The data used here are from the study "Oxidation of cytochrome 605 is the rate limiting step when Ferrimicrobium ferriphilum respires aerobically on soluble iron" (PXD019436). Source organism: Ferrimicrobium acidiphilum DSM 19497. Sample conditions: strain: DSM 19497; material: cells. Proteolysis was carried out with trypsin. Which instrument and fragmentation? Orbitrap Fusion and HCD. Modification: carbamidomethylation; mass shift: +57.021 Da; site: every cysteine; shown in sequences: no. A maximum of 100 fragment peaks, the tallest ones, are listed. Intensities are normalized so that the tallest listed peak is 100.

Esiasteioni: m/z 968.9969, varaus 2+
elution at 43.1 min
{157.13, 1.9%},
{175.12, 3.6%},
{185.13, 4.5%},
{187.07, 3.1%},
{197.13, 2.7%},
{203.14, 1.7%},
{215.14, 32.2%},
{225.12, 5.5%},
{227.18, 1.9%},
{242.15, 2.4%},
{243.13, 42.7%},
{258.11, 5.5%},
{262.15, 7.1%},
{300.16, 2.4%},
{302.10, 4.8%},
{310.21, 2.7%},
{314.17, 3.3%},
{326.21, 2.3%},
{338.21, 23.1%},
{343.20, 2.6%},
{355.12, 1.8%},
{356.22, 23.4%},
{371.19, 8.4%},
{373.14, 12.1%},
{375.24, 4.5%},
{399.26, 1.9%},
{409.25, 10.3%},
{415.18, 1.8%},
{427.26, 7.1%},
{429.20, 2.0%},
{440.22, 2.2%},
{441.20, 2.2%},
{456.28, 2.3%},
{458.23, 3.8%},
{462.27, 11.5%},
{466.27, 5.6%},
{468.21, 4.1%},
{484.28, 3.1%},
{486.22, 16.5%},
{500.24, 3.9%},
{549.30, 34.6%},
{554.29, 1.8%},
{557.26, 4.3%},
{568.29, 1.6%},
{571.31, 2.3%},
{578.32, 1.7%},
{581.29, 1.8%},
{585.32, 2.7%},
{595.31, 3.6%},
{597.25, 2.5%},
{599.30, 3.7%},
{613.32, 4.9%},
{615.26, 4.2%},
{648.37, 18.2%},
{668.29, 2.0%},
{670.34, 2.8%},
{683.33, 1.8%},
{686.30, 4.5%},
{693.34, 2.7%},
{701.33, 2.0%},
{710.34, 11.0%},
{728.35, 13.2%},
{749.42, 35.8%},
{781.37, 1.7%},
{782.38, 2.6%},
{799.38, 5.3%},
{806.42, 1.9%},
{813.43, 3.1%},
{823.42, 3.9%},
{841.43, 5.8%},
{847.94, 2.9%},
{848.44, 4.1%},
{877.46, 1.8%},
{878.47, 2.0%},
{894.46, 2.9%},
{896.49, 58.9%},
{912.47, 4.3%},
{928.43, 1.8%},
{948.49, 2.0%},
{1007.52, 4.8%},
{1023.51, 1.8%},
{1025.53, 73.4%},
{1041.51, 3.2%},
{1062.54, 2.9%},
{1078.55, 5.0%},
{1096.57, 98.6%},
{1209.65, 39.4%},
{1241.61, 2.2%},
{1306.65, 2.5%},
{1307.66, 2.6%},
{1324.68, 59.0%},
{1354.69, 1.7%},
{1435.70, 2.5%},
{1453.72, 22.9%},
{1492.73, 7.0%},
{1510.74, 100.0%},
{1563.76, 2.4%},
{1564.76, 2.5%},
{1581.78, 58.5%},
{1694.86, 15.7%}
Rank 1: EILAGEDLAEFTVSSLSR - near certain, 99%
Modifications: none | Precursor mass error: +0.2 ppm | Bond coverage: 16 of 17 | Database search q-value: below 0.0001 | Protein's organism: Ferrimicrobium acidiphilum | Order taken from the database: E1-I2
Identified fragments: int(LA-CO) (157.13), y_1 (175.12), int(LA) (185.13), int(GE) (187.07), a_2 (215.14), b_2-H2O (225.12), int(IL) (227.18), int(LAG) (242.15), b_2 (243.13), int(AGE) (258.11), y_2 (262.15), int(DLA) (300.16), int(GED) (302.10), int(LAE) (314.17), b_3-H2O (338.21), b_3 (356.22), int(LAGE) (371.19), int(AGED) (373.14), y_3 (375.24), a_4 (399.26), b_4-H2O (409.25), int(GEDL) (415.18), b_4 (427.26), int(EDLA) (429.20), a_5 (456.28), y_4 (462.27), b_5-H2O (466.27), b_5 (484.28), y_5 (549.30), a_6 (585.32), b_6-H2O (595.31), b_6 (613.32), y_6 (648.37), b_7-H2O (710.34), b_7 (728.35), y_7 (749.42), y_15-H2O²⁺ (782.38), a_8 (813.43), b_8-H2O (823.42), b_8 (841.43), y_16²⁺ (847.94), y_16²⁺ M+1 (848.44), y_8-H2O (878.47), b_9-H2O (894.46), y_8 (896.49), b_9 (912.47), y_9-H2O (1007.52), b_10-H2O (1023.51), y_9 (1025.53), b_10 (1041.51), y_10-H2O (1078.55), y_10 (1096.57), y_11 (1209.65), y_12-H2O (1306.65), y_12-H2O M+1 (1307.66), y_12 (1324.68), y_13-H2O (1435.70), y_13 (1453.72), y_14-H2O (1492.73), y_14 (1510.74), y_15-H2O (1563.76), y_15-NH3 (1564.76), y_15 (1581.78), y_16 (1694.86)